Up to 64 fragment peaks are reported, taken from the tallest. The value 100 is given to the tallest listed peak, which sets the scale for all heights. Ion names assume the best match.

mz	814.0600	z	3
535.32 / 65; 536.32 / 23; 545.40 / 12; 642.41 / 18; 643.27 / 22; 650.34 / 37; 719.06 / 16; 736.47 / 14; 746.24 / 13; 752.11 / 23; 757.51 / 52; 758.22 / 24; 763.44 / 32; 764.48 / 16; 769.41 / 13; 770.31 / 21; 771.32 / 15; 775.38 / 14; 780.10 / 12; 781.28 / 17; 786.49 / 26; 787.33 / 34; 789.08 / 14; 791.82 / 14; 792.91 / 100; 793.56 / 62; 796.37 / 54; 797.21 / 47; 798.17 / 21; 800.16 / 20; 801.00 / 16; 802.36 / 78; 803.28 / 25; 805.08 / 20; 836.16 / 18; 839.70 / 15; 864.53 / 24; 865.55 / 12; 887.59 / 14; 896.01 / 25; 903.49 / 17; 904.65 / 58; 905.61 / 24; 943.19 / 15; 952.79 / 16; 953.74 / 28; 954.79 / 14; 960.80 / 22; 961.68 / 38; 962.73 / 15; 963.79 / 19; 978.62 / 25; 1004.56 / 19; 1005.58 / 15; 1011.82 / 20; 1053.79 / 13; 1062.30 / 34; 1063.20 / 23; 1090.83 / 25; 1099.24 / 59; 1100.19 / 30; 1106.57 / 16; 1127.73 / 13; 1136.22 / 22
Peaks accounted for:
y5	535.32
y5 isotope	536.32
y6	650.34
y13++	719.06
y20+++	757.51
y7	763.44
y7 isotope	764.48
b14++	789.08
y15++	836.16
b15++	839.70
y8	864.53
y8 isotope	865.55
y16++	904.65
b17++	953.74
y9	978.62
b9	1004.56
b9 isotope	1005.58
y19++	1062.30
b20++	1099.24
y10	1106.57
What it could be:
* GLM(+15.99)TTIHAYTNDQNTLDGPHPK 0.99
Modified residues: oxidation on M3
Formula: C104H162N30O36S
Calculated mass: 2439.1489 Da
Precursor error: +3.8 ppm
Share of listed intensity explained: 35%
Backbone bonds with an ion: 12 of 21
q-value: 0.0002
Protein match: Glyceraldehyde-3-phosphate dehydrogenase (gapA, Q181T9)

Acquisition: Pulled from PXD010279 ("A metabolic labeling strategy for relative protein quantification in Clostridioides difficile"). The sample was taken from Clostridioides difficile 630. Sample conditions: strain: 630Δerm; material: cells; extract: cytosolic protein fraction; medium: brain heart infusion (BHI) complex medium; time: late exponential phase; internal standard: 15N-labelled cells grown on 15N-CDCM. The enzyme used for digestion was trypsin. For these measurements the instrument was LTQ Orbitrap Velos and fragmentation was done by CID. Low-resolution MS/MS; allow 0.5 m/z on fragment masses.